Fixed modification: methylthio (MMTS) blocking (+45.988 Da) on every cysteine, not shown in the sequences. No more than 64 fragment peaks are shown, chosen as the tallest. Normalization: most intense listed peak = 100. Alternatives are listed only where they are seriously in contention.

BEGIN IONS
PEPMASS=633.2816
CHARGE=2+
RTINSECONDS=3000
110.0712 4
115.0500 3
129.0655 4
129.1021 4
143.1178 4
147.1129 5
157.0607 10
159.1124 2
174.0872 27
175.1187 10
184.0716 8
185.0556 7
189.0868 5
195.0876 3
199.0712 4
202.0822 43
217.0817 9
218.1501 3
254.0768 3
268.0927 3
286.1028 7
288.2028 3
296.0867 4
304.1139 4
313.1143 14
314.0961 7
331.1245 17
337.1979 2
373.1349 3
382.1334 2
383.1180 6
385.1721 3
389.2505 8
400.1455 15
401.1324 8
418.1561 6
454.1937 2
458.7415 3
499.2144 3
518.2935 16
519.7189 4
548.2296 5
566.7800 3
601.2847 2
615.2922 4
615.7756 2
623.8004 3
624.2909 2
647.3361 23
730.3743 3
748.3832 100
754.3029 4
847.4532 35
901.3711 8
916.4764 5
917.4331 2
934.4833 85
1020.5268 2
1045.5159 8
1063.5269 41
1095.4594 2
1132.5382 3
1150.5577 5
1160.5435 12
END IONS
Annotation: 147.1129 y1; 218.1501 y2; 754.3029 y6; 901.3711 y7; 519.7189 y8^2; 1095.4594 y9; 548.2296 y9^2; 129.1021 y1-18; 143.1178 a2; 110.0712 immonium H
Best match: GIGHFCQQMAK (highly likely, 90%)
Molecular formula: C53H84N16O14S3
Calculated monoisotopic mass: 1264.5515 Da
Share of listed intensity explained: 6%
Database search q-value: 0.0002
Protein match: Serine dehydratase-like (Sdsl, A0A6N3IN21)
Residues: 51-61
Order not fixed by the main ion series: G1-I2, C6-M9

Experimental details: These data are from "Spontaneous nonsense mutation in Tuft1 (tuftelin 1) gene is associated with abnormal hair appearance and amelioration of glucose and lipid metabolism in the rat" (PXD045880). Source species: Rattus norvegicus. The study asks how a spontaneous nonsense mutation in the Tuft1 gene, found in the BXH6 recombinant inbred rat strain, affects glucose and lipid metabolism. Liver proteomes of four wild-type and four Tuft1 mutant BXH6 rats were compared by label-free DDA proteomics. Sample conditions: strain: BXH6 recombinant inbred; material: liver; genotype: Tuft1 nonsense mutant. Digestion protease: trypsin. Fragment spectra were generated by HCD and measured on Orbitrap Exploris 480.